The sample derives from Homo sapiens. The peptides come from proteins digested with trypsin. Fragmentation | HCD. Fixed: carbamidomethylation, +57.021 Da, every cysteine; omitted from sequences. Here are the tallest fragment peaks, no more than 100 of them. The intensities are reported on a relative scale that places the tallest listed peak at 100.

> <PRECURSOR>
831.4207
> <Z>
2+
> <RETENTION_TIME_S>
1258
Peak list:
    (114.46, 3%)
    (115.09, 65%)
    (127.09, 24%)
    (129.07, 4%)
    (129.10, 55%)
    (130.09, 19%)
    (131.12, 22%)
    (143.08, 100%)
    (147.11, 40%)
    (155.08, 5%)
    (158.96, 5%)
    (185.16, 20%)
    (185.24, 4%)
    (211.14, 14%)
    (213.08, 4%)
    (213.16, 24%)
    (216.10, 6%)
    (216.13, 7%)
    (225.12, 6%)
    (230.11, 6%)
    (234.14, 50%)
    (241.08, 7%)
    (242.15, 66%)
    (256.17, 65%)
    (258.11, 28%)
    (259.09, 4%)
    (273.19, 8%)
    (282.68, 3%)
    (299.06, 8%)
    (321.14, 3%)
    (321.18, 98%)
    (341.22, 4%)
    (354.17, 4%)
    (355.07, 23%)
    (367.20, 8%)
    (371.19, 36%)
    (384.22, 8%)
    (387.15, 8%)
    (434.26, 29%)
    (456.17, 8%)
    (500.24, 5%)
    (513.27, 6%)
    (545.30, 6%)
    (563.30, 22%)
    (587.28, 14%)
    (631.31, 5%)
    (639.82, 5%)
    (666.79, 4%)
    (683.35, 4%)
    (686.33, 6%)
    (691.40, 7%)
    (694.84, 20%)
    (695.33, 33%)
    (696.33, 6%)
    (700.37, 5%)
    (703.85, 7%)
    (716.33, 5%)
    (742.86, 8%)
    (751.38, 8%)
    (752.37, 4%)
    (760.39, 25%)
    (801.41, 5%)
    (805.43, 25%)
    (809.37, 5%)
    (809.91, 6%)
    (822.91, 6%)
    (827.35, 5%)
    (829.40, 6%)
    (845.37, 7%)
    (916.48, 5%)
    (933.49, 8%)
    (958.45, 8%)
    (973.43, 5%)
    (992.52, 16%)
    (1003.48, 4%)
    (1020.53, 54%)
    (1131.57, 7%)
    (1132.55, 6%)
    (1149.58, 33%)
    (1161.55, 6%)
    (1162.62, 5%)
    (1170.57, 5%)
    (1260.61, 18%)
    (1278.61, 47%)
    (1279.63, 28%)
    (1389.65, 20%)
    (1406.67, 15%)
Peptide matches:
1) [+43.0058]-VLQEESQNKEISSK (0.99)
Formula: C68H116N20O28
Calculated mass: 1660.8268 Da
Intensity explained: 75%
Protein match: Spectrin alpha chain, erythrocytic 1 (SPTA1, P02549)
Location: 1889-1902
Organism: Homo sapiens
Order not fixed by the main ion series: none
Annotation:
b1: 143.08
y3: 321.18
internal-LQ: 242.15
a1: 115.09
b2: 256.17
y1-H2O: 129.10
y9: 1020.53
y2: 234.14
y11: 1278.61
y1: 147.11
internal-LQE: 371.19
y10: 1149.58
y12-NH3²⁺: 695.33
y4: 434.26
internal-QE: 258.11
y13²⁺: 760.39
y7: 805.43
y5: 563.30
y12-NH3: 1389.65
y12-H2O²⁺: 694.84
y1-NH3: 130.09
y11-H2O: 1260.61
y12: 1406.67
b3-NH3: 367.20
y8: 933.49
internal-QEE: 387.15
b3: 384.22
y13-H2O²⁺: 751.38
internal-EE-H2O: 241.08
y2-H2O: 216.13
y6: 691.40
y10-H2O: 1131.57
y12²⁺: 703.85
y5-H2O: 545.30
y10-NH3: 1132.55
precursor-NH3²⁺: 822.91
internal-QE-CO: 230.11
b4: 513.27
internal-SQ: 216.10
y11²⁺: 639.82
y11-NH3²⁺: 631.31
internal-LQEE: 500.24
y8-NH3: 916.48
internal-EE: 259.09